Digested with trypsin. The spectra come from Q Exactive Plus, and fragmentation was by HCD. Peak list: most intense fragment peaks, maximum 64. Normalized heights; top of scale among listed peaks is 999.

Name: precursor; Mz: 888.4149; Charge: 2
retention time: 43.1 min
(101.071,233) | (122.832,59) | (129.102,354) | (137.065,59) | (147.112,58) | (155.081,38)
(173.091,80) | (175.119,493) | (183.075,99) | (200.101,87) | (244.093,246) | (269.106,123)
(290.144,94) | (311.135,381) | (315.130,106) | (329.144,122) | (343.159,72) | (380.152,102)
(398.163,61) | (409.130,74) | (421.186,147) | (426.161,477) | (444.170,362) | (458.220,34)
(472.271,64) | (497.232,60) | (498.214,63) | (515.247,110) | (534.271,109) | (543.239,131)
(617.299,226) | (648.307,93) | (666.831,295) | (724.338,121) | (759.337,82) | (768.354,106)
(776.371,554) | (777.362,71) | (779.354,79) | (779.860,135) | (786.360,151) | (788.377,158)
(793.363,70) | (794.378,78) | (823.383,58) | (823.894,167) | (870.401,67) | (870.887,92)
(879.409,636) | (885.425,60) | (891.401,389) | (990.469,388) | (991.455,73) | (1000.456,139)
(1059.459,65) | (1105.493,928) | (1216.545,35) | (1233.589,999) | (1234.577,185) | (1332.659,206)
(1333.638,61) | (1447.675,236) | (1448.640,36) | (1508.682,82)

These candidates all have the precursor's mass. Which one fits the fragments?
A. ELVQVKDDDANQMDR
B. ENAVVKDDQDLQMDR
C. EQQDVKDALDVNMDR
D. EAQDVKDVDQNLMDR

D, which is EAQDVKDVDQNLMDR.

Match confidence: very high, 99%
Matched peaks:
101.071  imm(Q)
173.091  a2+
175.119  y1+
183.075  b2-H2O+
200.101  int. AQ
244.093  int. QD
290.144  y2+
311.135  b3-H2O+
315.130  int. AQD
329.144  b3+
343.159  int. QDV
421.186  y3+
426.161  b4-H2O+
444.170  b4+
458.220  int. DVKD
515.247  a5+
534.271  y4+
543.239  b5+
617.299  y10++
648.307  y5+
666.831  y11++
724.338  y12++
759.337  y6-NH3+
768.354  b7-H2O+
776.371  y6+
779.860  y13-NH3++
786.360  b7+
788.377  y13++
823.894  y14++
879.409  p-H2O++
885.425  b8+
891.401  y7+
990.469  y8+
1000.456  b9+
1105.493  y9+
1216.545  y10-NH3+
1233.589  y10+
1332.659  y11+
1447.675  y12+